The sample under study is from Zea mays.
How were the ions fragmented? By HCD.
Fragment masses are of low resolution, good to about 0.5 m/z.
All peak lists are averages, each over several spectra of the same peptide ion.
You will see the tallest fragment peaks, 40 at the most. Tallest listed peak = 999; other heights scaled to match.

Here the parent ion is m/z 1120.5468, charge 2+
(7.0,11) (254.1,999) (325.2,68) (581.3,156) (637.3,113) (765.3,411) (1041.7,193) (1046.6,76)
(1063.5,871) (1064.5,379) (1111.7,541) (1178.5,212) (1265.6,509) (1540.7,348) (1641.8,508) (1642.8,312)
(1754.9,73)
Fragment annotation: 254.1 b3-H2O, 1063.5 y9, 1111.7 precursor-H2O^2, 1265.6 y11, 1641.8 y14, 765.3 y6, 1064.5 y9 13C, 1540.7 y13, 1642.8 y14 13C, 1178.5 y10, 1041.7 y18^2, 581.3 b6-H2O, 1046.6 y9-NH3, 1754.9 y15
Best hit: GTLVDITC(cam)DSDGKIENFISR
ID confidence: fairly high
PTMs: carbamidomethylation on C8; Formula: C94H154N26O35S; Theoretical neutral mass: 2239.0791 Da; Order taken from the database: G1-T2, L3-D5, C8-D9, G12-I14, E15-R20